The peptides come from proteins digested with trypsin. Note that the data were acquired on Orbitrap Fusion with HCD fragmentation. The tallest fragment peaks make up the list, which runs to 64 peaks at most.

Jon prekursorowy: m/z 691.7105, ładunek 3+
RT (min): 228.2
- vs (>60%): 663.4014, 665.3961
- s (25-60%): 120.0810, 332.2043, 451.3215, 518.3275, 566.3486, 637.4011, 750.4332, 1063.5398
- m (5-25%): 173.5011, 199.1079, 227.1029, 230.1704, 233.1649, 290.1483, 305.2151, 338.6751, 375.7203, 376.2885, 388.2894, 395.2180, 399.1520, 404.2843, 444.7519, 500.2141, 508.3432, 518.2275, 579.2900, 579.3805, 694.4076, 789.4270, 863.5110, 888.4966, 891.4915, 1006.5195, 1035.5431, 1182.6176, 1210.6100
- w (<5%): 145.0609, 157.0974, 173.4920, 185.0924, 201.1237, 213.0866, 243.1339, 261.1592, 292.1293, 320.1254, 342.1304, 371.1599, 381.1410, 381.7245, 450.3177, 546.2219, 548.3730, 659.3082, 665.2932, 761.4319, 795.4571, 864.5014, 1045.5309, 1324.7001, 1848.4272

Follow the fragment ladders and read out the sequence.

Precursor at m/z 691.7105 and 3+, hence neutral mass 2072.110 Da.

Here is the y series, read from the C-terminus and starting from water plus a proton (19.018):
y1 451.3215: +432.3037 = K(+304.21)
y2 566.3486: +115.0271 = D
y3 663.4014: +97.0528 = P
y4 750.4332: +87.0318 = S
y5 863.5110: +113.0778 = L/I
Taking the last y ion from MH+ leaves 1209.61 = residues not identified by this step

b series read N-terminus first; origin at a proton (1.007):
b1 404.2843: +403.2770 = V with the terminal +304.21
b2 518.3275: +114.0432 = N
b3 665.3961: +147.0686 = F
b5 891.4915: +226.0954 = a gap that could be E + P
b6 1006.5195: +115.0280 = a gap consistent with D
b7 1063.5398: +57.0203 = G
b8 1210.6100: +147.0702 = F

Together the steps give (+304.21)-VNF<gap 226.0954><gap 115.0280>GFLSPDK(+304.21), with each open stretch written as its mass. Read L as L or I.

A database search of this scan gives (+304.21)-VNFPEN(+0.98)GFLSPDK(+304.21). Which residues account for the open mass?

The gap of 226.0954 is PE, calculated 226.095.
The gap of 115.0280 is N(+0.98), calculated 115.027.
Total: 2072.108 Da calculated, 2072.110 Da from the precursor.

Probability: 0.99
Peak annotations: 451.3215 y1+, 566.3486 y2+, 663.4014 y3+, 332.2043 y3++, 750.4332 y4+, 375.7203 y4++, 863.5110 y5+, 404.2843 b1+, 518.3275 b2+, 665.3961 b3+, 891.4915 b5+, 1006.5195 b6+, 1063.5398 b7+, 1210.6100 b8+, 1045.5309 b7-H2O+, 376.2885 a1+, 637.4011 a3+, 1035.5431 a7+, 1182.6176 a8+, 157.0974 SP-CO internal, 185.0924 SP internal, 199.1079 PE-CO internal, 201.1237 LS internal, 213.0866 PD internal, 227.1029 PE internal, 233.1649 FL-CO internal, 261.1592 FL internal, 320.1254 N(+0.98)GF internal, 342.1304 PEN(+0.98) internal, 399.1520 PEN(+0.98)G internal, 546.2219 PEN(+0.98)GF internal, 659.3082 PEN(+0.98)GFL internal, 120.0810 imm(F), 305.2151 cleaved tag